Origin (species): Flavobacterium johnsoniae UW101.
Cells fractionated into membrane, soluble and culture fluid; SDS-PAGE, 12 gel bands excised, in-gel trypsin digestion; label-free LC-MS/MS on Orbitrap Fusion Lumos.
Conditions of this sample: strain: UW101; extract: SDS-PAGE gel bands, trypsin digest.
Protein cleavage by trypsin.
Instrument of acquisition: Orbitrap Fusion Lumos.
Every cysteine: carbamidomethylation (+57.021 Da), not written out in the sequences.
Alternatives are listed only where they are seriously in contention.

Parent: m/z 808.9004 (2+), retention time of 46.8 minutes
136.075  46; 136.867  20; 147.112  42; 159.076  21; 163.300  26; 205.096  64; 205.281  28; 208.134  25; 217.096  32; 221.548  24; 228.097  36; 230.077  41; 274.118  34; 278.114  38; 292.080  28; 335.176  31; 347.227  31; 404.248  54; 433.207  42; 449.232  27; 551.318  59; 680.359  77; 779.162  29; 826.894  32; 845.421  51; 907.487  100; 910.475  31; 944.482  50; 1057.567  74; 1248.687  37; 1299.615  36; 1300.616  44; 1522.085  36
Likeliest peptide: FGIDNYNIEFGSIK
Estimated confidence: firm, 99%
Modified residues: none; Formula: C75H109N17O23; Calculated monoisotopic mass: 1615.7882 Da; Mass error: -1.2 ppm; Protein: ATPase involved in DNA repair (Fjoh_4740, A5FAN4); Residues: 169-182; Protein's organism: Flavobacterium johnsoniae
Assignments:
136.075: immonium Y
147.112: y1
205.096: b2
230.077: internal-DN
278.114: internal-NY
347.227: y3
404.248: y4
433.207: b4
551.318: y5
680.359: y6
907.487: y8
1299.615: y11
1300.616: y11+i
Another precursor seems to contribute: ASSSQVLVFSYIGMK [z=2] - b2 159.076, y3 335.176, y7 845.421, y8 944.482, y9 1057.567